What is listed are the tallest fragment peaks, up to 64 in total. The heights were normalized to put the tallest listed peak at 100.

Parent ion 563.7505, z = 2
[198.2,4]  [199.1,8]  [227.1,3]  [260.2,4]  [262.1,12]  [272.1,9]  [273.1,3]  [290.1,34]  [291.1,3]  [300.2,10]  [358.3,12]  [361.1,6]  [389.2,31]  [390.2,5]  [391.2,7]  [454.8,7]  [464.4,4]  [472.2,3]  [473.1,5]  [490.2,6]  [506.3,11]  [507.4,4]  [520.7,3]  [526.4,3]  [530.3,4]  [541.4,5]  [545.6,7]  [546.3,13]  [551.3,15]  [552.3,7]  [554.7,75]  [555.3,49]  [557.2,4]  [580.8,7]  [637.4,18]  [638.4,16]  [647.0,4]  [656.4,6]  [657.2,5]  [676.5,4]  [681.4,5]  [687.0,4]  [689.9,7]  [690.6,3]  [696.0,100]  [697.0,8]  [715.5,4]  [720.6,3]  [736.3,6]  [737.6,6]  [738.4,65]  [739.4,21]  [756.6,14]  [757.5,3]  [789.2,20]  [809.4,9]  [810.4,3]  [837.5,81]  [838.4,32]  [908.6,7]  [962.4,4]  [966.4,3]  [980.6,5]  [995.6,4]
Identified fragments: 260.2: y2 | 391.2: y3 | 506.3: y4 | 637.4: y5 | 738.4: y6 | 837.5: y7 | 966.4: y8 | 290.1: b2 | 389.2: b3 | 490.2: b4 | 736.3: b6 | 980.6: b8 | 272.1: b2-H2O | 472.2: b4-H2O | 962.4: b8-H2O | 262.1: a2 | 554.7: prec-H2O(2+) | 390.2: b3 isotope | 507.4: y4 isotope | 739.4: y6 isotope | 838.4: y7 isotope
Hits:
- C(+57.02)EVTMDMIK (prob. 0.99)
Modifications: carbamidomethylation on C1 | Chemical formula: C45H79N11O16S3 | Calculated monoisotopic mass: 1125.4868 Da | Mass error: -0.3 ppm | Bond coverage: 8 of 8 | Source protein: Uncharacterized protein (CHLRE_09g416350v5, A8J513) | Protein's organism: Chlamydomonas reinhardtii | Neutral mass: 1125.486 Da

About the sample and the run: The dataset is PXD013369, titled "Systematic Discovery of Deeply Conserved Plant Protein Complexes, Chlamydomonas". Sample from Chlamydomonas reinhardtii. Native lysis (liquid N2 grinding, freeze-thaw, NP40 buffer, sonication) or CelLytic PN nuclear extraction; SEC (BioSep-SEC-s4000) or mixed-bed ion exchange (PolyWAX-PolyWAX-PolyCAT); trypsin digestion (SP3 or in solution); C18 desalting; 75 min topspeed CID LC-MS/MS on Orbitrap Fusion or Fusion Lumos. Sample conditions: run type: fraction series; strain: UTEX 2337 (cell wall-less); material: whole cells; extract: nuclear extract (CelLytic PN kit); method: size exclusion fractionation (BioSep-SEC-s4000), Orbitrap Fusion; fraction: 27. Protein cleavage by trypsin. Fragments were measured at unit resolution, so match them within 0.5 m/z.